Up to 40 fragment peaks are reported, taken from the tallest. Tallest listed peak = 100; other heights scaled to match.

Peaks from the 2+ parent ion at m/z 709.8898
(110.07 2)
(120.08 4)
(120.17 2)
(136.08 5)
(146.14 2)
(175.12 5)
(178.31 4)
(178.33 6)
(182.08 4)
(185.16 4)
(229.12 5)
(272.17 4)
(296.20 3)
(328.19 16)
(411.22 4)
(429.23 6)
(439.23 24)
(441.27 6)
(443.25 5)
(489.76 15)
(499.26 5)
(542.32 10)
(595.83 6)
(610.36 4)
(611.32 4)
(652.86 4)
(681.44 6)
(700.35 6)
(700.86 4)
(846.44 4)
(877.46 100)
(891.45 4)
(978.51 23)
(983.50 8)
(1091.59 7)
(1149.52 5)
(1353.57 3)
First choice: LDVLTPGGHASVPR [fairly high, 90%]
Formula: C62H103N19O19
Precursor mass error: -1.9 ppm
Explained intensity: 69%
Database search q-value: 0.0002
Measured neutral mass: 1417.765 Da
Interpreted peaks: 110.07 immonium H, 175.12 y1, 229.12 b2, 272.17 y2, 328.19 b3, 429.23 DVLT internal, 439.23 y9^2+, 441.27 b4, 489.76 y10^2+, 542.32 b5, 595.83 y12^2+, 877.46 y9, 978.51 y10, 1091.59 y11

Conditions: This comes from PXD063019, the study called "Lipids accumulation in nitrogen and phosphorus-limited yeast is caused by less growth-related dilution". Species listed for the study: Yarrowia lipolytica and Rhodotorula toruloides. Conditions of this sample: strain: IFO0880; material: cells; method: label-free data-dependent acquisition, Orbitrap Fusion Lumos. The digesting enzyme was trypsin. Fragmentation mode: HCD.